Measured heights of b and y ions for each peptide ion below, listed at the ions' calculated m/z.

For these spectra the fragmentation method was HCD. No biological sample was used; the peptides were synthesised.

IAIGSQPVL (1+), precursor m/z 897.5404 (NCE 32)
132.102 / 1 y1
185.128 / 35 b2
231.170 / 18 y2
298.213 / 13 b3
328.223 / 100 y3
355.234 / 14 b4
442.266 / 9 b5
456.282 / 10 y4
570.325 / 30 b6
600.335 / 1 y6
667.377 / 5 b7
713.419 / 10 y7
766.446 / 4 b8
784.456 / 2 y8

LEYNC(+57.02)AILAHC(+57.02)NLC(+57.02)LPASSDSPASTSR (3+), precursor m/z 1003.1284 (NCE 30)
175.119 / 5 y1
243.134 / 18 b2
262.151 / 2 y2
406.197 / 1 b3
520.240 / 1 b4
581.770 / 38 y12^2
618.321 / 9 y6
638.312 / 6 y13^2
705.353 / 27 y7
730.326 / 6 b12^2
751.308 / 5 b6
786.869 / 7 b13^2
820.380 / 7 y8
864.392 / 4 b7
866.884 / 4 b14^2
907.412 / 14 y9
977.476 / 4 b8
980.436 / 2 y18^2
994.444 / 30 y10
1015.955 / 2 y19^2
1065.481 / 12 y11
1072.497 / 5 y20^2
1129.039 / 3 y21^2
1162.533 / 100 y12
1164.557 / 19 y22^2
1244.573 / 2 y23^2
1275.618 / 9 y13
1435.648 / 8 y14
1732.760 / 1 b14

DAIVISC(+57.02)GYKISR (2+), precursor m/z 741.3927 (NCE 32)
175.119 / 9 y1
187.071 / 21 b2
262.151 / 9 y2
300.155 / 100 b3
375.235 / 4 y3
399.224 / 46 b4
442.226 / 3 y7^2
485.742 / 14 y8^2
503.330 / 8 y4
512.308 / 4 b5
542.284 / 21 y9^2
591.819 / 22 y10^2
648.361 / 7 y11^2
666.393 / 3 y5
723.415 / 18 y6
883.445 / 22 y7
970.477 / 98 y8
1083.562 / 81 y9
1182.630 / 44 y10
1295.714 / 3 y11

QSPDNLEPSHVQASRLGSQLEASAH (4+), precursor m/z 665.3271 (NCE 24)
156.077 / 16 y1
216.098 / 29 b2
227.114 / 2 y2
314.146 / 1 y3
385.183 / 2 y4
514.226 / 1 y5
518.606 / 1 y15^3
564.292 / 4 y16^3
593.303 / 3 y17^3
625.654 / 78 y18^3
627.310 / 1 y6
628.323 / 2 y12^2
655.305 / 2 b6
663.842 / 5 y13^2
668.668 / 42 y19^3
706.363 / 22 y20^3
727.871 / 12 y14^2
744.377 / 12 y21^3
777.405 / 9 y15^2
782.719 / 9 y22^3
784.347 / 1 b7
811.398 / 1 b23^3
815.070 / 100 y23^3
844.081 / 5 y24^3
845.935 / 1 y16^2
880.440 / 1 b16^2
889.451 / 2 y17^2
937.977 / 14 y18^2
1002.498 / 4 y19^2
1116.062 / 1 y21^2

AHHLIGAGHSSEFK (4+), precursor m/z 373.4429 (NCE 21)
147.113 / 9 y1
173.585 / 1 b3^2
209.103 / 8 b2
230.127 / 3 b4^2
286.669 / 13 b5^2
294.181 / 25 y2
298.828 / 15 b9^3
327.839 / 1 b10^3
344.842 / 1 y10^3
346.162 / 34 b3
367.677 / 4 y6^2
379.209 / 3 b8^2
396.188 / 12 y7^2
399.863 / 5 b12^3
423.224 / 3 y3
428.223 / 5 y12^3
431.706 / 7 y8^2
447.738 / 1 b9^2
459.246 / 40 b4
460.217 / 100 y9^2
473.909 / 17 y13^3
510.256 / 7 y4
516.759 / 18 y10^2
573.301 / 1 y11^2
597.288 / 19 y5
599.292 / 12 b12^2
734.347 / 1 y6
791.368 / 4 y7
919.427 / 1 y9